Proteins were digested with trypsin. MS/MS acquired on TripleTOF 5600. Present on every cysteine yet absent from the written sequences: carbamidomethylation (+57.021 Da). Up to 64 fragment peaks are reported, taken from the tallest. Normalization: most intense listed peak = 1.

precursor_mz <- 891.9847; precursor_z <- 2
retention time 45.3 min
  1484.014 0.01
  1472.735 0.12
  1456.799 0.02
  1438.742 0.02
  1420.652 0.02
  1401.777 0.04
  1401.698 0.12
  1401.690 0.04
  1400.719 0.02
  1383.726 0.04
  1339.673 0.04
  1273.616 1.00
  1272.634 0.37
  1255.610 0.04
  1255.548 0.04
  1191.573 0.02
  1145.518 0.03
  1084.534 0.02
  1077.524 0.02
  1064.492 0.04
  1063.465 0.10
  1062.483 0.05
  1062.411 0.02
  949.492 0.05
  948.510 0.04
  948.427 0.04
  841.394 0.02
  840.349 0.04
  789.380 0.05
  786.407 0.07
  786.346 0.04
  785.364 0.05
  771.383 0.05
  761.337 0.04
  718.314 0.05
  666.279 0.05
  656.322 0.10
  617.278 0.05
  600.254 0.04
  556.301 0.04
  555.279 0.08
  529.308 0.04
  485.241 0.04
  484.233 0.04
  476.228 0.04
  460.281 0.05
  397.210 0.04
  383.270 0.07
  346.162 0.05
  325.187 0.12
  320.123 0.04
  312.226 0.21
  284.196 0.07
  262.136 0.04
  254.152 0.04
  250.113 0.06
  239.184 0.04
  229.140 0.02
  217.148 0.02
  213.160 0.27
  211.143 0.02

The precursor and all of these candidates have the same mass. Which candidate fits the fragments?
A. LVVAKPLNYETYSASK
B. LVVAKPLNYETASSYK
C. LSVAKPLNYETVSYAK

Pick B, LVVAKPLNYETASSYK.

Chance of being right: 99%
Marked peaks: 397.210 -> y_3; 484.233 -> y_4; 555.279 -> y_5; 656.322 -> y_6; 785.364 -> y_7; 948.427 -> y_8; 1062.483 -> y_9; 1272.634 -> y_11; 1400.719 -> y_12; 213.160 -> b_2; 312.226 -> b_3; 383.270 -> b_4; 325.187 -> int. PLN